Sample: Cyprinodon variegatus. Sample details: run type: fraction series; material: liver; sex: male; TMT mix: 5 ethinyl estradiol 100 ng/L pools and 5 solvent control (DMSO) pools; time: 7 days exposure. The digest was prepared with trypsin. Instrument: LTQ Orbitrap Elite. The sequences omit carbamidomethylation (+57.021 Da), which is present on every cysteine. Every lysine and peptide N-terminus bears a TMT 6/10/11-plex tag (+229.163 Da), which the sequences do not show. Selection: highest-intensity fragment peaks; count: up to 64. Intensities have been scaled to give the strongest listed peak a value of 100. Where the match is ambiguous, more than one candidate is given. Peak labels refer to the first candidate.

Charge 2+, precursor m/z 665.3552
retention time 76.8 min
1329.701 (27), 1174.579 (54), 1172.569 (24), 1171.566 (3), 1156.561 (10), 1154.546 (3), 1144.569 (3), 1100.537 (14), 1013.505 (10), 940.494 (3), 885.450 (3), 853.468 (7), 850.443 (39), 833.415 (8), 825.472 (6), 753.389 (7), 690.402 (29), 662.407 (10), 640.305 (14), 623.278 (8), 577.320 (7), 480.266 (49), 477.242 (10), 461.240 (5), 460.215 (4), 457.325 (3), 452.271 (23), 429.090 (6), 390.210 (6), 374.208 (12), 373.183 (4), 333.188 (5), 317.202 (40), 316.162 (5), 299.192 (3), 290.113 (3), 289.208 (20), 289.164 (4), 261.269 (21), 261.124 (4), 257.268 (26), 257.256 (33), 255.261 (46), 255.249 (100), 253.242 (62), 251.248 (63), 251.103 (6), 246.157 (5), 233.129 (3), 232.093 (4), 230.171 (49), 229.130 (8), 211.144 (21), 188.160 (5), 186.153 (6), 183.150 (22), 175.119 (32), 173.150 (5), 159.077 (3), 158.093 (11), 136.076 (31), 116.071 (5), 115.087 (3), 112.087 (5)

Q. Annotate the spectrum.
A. y1 at 175.12, y2 at 246.16, y3 at 333.19, y4 at 390.21, y5 at 477.24, y6 at 640.31, y7 at 753.39, y8 at 850.44, y9 at 1013.51, b1 at 317.20, b2 at 480.27, b3 at 577.32, b4 at 690.40, b5 at 853.47, b6 at 940.49, y1-17 at 158.09, y2-17 at 229.13, y3-17 at 316.16, y4-17 at 373.18, y5-17 at 460.22, y6-17 at 623.28, y8-17 at 833.42, a1 at 289.21, a2 at 452.27, a4 at 662.41, a5 at 825.47, precursor at 1329.70, int. SGS at 232.09, int. YPI at 374.21, int. PIYS at 461.24, imm R-17 at 112.09, imm Y at 136.08, cleaved tag at 230.17

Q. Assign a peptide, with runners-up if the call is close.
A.
1. SYPIYSGSAR 0.99